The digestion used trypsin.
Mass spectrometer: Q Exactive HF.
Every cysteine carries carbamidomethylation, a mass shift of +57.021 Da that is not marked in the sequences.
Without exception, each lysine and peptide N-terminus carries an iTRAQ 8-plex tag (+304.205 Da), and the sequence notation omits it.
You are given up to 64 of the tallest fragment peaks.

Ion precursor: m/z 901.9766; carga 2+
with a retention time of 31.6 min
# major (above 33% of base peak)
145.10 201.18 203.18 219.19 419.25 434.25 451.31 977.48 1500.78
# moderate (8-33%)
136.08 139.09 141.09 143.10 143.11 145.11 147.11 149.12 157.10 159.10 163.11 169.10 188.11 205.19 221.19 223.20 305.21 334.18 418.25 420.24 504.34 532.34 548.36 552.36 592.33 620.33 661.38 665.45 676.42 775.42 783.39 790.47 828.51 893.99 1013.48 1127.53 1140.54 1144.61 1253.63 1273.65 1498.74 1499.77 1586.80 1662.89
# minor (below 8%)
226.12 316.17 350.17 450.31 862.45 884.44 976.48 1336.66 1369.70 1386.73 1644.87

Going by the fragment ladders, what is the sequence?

Precursor m/z 901.9766, charge 2+, neutral mass 1801.939 Da.

Here is the y series, read from the C-terminus and starting from water plus a proton (19.018):
y1 451.31: +432.29 = K(+304.21)
y3 676.42: +225.11 = perhaps P + Q (order unknown)
y4 790.47: +114.05 = N
y? 1369.70: +579.23 = an open gap
Mass difference, last y ion to MH+: 433.25 = E with the terminal +304.21

b-ion ladder, read starting at the N-terminus, from a single proton (1.007):
b1 434.25: +433.24 = E with the terminal +304.21
b2 620.33: +186.08 = W
b3 783.39: +163.06 = Y
b4 884.44: +101.05 = T
b5 1013.48: +129.04 = E
b6 1127.53: +114.05 = N
What is left from the last b ion to MH+ less water: 657.41 = an open gap

Together the steps give EWYTEN[225.11]K, with each open stretch written as its mass.

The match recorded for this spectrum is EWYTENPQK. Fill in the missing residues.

225.11: PQ, 225.111 by calculation
Peptide mass: 1801.946 Da (calculated).

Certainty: 99%
Ions assigned: y1 +K at 451.31 | y3 +PQ at 676.42 | y4 +N at 790.47 | y8 at 1369.70 | b1 +E at 434.25 | b2 +W at 620.33 | b3 +Y at 783.39 | b4 +T at 884.44 | b5 +E at 1013.48 | b6 +N at 1127.53 | a2 at 592.33 | Y immonium at 136.08 | cleaved tag at 305.21